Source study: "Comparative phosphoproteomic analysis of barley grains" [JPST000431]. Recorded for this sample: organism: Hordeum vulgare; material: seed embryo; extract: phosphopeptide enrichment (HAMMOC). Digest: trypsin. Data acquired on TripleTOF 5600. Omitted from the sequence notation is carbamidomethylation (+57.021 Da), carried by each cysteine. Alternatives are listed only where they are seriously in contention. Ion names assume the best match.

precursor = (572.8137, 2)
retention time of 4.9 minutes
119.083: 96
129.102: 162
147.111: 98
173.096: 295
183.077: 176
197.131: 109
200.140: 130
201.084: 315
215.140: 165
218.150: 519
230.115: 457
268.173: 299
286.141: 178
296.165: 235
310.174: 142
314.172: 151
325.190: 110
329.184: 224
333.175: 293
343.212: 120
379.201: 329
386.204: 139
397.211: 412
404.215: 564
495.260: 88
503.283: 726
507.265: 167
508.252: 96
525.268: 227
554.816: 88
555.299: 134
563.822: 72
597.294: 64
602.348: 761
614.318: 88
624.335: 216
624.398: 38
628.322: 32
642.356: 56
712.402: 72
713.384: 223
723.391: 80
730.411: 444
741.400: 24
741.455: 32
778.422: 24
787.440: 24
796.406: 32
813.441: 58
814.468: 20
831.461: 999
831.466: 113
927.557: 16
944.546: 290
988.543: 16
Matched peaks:
y1 147.111
y2 218.150
y3 333.175
y4 404.215
y5 503.283
y6 602.348
y7 730.411
y8 831.461
y9 944.546
b2 201.084
b3 314.172
b6 642.356
b7 741.400
y1-H2O 129.102
y2-H2O 200.140
y4-H2O 386.204
y7-H2O 712.402
y7-NH3 713.384
y8-H2O 813.441
b2-H2O 183.077
b3-H2O 296.165
b4-H2O 397.211
b5-H2O 525.268
b6-H2O 624.335
b7-H2O 723.391
int(IT) 215.140
int(TQ) 230.115
int(VAD) 286.141
int(TQV) 329.184
Candidate peptides:
  EAITQVVADAK - very strong
PTMs: none
Formula: C49H85N13O18
Theoretical neutral mass: 1143.6136 Da
Error: -0.6 ppm
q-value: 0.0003
Observed mass: 1143.613 Da
Residues the ladder does not order: E1-A2